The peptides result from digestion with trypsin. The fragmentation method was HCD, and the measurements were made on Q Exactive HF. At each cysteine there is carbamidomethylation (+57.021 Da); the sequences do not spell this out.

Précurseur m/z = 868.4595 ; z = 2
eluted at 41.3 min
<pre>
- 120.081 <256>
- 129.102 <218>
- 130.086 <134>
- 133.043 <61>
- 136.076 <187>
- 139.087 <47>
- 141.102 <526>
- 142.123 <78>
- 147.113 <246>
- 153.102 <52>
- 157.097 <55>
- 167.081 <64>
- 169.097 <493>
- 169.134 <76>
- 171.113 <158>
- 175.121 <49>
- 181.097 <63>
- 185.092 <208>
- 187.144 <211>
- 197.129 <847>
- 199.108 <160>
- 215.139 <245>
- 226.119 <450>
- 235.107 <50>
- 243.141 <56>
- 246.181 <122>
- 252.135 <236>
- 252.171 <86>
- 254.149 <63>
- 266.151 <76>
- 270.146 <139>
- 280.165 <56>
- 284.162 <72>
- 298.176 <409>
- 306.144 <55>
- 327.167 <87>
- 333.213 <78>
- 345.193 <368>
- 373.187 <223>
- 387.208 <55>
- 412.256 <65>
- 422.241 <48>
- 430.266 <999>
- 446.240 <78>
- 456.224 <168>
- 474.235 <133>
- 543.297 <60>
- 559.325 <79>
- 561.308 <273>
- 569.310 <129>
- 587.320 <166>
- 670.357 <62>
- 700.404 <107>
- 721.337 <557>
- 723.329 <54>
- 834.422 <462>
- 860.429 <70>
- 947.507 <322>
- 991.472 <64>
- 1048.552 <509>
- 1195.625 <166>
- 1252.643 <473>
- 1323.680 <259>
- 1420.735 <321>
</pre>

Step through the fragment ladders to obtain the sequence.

Taking the precursor at m/z 868.4595 with its charge of 2+, we get a neutral mass of 1734.904 Da.

Start at 19.018 (water plus a proton) and follow the y series from the C-terminus:
y1 147.113: +128.095 = K
y2 246.181: +99.068 = V
y3 333.213: +87.032 = S
y4 430.266: +97.053 = P
y5 561.308: +131.042 = M
y6 721.337: +160.029 = C(+57.02)
y7 834.422: +113.085 = L/I
y8 947.507: +113.085 = L/I
y9 1048.552: +101.045 = T
y10 1195.625: +147.073 = F
y11 1252.643: +57.018 = G
y12 1323.680: +71.037 = A
y13 1420.735: +97.055 = P
Between the last y ion and the whole peptide (MH+): 315.18 = unidentified residues

These singly charged ions give only part of the sequence: (315.18 Da)PAGFTLLCMPSVK. L = Leu or Ile.

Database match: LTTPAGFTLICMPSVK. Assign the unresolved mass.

- LTT: calculated 315.179, observed 315.18
Peptide mass: 1734.905 Da (calculated).

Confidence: confident
Assigned peaks:
F immonium: 120.081
y1-H2O: 129.102
y1-NH3: 130.086
C(cam) immonium: 133.043
internal-PA-CO: 141.102
y1: 147.113
internal-PS-CO: 157.097
internal-PS-H2O: 167.081
internal-PA: 169.097
internal-TP-CO: 171.113
internal-TP-H2O: 181.097
internal-PS: 185.092
a2: 187.144
b2-H2O: 197.129
internal-TP: 199.108
b2: 215.139
internal-PAG: 226.119
y2: 246.181
internal-TPA-H2O: 252.135
internal-PSV-H2O: 266.151
internal-TPA: 270.146
internal-PSV: 284.162
b3-H2O: 298.176
internal-GFT: 306.144
internal-TPAG: 327.167
y3: 333.213
internal-PAGF: 373.187
internal-LIC: 387.208
y4-H2O: 412.256
y4: 430.266
internal-PAGFT: 474.235
y5-H2O: 543.297
y5: 561.308
internal-PAGFTL: 587.320
b7-H2O: 670.357
y6: 721.337
y7: 834.422
y8: 947.507
y9: 1048.552
y10: 1195.625
y11: 1252.643
y12: 1323.680
y13: 1420.735